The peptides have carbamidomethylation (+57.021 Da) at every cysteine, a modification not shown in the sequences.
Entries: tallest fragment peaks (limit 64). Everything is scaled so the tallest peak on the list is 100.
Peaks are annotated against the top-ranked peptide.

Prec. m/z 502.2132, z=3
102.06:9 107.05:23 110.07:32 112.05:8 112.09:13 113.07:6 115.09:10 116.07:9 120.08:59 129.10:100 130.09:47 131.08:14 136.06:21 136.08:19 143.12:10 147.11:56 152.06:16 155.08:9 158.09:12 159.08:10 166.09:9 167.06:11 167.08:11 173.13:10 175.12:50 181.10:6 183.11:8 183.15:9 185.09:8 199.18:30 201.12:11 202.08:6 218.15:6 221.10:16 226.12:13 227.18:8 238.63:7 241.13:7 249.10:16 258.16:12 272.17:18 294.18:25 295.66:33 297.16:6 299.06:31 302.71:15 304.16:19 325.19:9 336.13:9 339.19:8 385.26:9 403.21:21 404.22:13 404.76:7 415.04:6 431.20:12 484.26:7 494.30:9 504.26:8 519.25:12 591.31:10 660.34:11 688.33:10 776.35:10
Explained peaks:
  112.09 Imm-R-NH3
  120.08 Imm-F
  129.10 y1-H2O
  130.09 y1-NH3
  136.08 Imm-Y
  147.11 y1
  241.13 b2-NH3
  258.16 b2
  294.18 y2
  336.13 b5-H3PO4^2
  403.21 y7-H3PO4^2
  494.30 y4
  504.26 b4-H3PO4
  591.31 y5-NH3
Potential peptides:
1. TRT[+79.9663]YS[+79.9663]QNSLFK	very likely
2. T[+79.9663]RTYS[+79.9663]QNSLFK	long shot
Chemical formula: C59H95N17O25P2
Intensity explained: 37%
Backbone bonds with an ion: 4 of 10
Observed mass: 1503.618 Da
Stretches of unproven order: T1-R2, T3-N7, S8-L9

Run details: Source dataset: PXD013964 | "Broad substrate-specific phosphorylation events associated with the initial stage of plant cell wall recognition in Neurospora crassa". Source species: Neurospora crassa. Sample details: strain: FGSC 2489; genotype: wild type; medium: Vogel's salts, pre-grown on 2% sucrose; treatment: D-glucose; dose: 2 mM; time: 2 minute; extract: IMAC phosphopeptide enrichment. Recorded on Q Exactive.